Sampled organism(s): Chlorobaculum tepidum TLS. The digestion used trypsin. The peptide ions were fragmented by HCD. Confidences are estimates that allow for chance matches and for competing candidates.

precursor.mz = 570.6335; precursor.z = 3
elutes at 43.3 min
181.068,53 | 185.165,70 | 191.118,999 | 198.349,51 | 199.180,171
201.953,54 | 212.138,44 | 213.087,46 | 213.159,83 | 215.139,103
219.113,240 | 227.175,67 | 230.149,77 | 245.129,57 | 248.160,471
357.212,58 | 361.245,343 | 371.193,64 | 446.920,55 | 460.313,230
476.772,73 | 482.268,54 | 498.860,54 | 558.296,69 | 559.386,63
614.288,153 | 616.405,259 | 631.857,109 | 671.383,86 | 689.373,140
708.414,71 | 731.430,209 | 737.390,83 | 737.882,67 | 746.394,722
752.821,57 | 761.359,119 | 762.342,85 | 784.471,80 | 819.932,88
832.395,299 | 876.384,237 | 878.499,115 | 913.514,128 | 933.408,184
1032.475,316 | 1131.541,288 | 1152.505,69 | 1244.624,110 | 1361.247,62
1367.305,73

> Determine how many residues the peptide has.
15 residues in total.

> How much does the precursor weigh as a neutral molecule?
Result 1708.879 Da; calc: (m/z − 1.00728) × 3.

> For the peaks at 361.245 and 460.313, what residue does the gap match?
The difference is 99.068, which corresponds to valine (V), residue mass 99.068.

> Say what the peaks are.
185.17 int(VL-CO)
191.12 a(2)
213.16 int(VL)
215.14 int(LT)
219.11 b(2)
230.15 y(2)-H2O
248.16 y(2)
357.21 y(7)-H2O^2
361.25 y(3)
371.19 int(DGVV)
460.31 y(4)
559.39 y(5)
616.41 y(6)
631.86 y(11)^2
689.37 y(12)^2
731.43 y(7)
737.39 y(13)-H2O^2
737.88 y(13)-NH3^2
746.39 y(13)^2
819.93 y(14)^2
832.40 b(7)
878.50 y(8)

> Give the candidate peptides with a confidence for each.
AFNDRLDFDGVVLTK, 0.99